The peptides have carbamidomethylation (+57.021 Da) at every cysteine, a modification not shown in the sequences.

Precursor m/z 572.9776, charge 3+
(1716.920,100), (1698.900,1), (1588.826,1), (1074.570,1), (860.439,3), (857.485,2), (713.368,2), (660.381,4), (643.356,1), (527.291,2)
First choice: RLPEFK[+86.0368]FWHAATK 40%
Precursor neutral mass: 1715.911 Da
Fragment ions:
(1716.920,100) [precursor], (1698.900,1) [?], (1588.826,1) [?], (1074.570,1) [y8], (860.439,3) [y7], (857.485,2) [b6], (713.368,2) [y6], (660.381,4) [?], (643.356,1) [b5], (527.291,2) [y5]

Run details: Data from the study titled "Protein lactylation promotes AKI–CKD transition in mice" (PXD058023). Source species: Mus musculus. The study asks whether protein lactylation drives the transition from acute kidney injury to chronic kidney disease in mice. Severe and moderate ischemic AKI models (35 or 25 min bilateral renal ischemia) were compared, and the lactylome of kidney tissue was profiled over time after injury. Kidney tissue ground in liquid nitrogen and lysed in 8 M urea with deacetylase inhibitors (NAM, TSA). Proteins reduced with DTT, alkylated with iodoacetamide and digested with trypsin. Lactyl-lysine peptides enriched, analysed by LC-MS/MS on a timsTOF Pro. Conditions of this sample: material: kidney. Protein cleavage by trypsin. Note that the instrument was timsTOF Pro. Where isotope peaks gave a fragment's charge, it was converted to its singly charged m/z.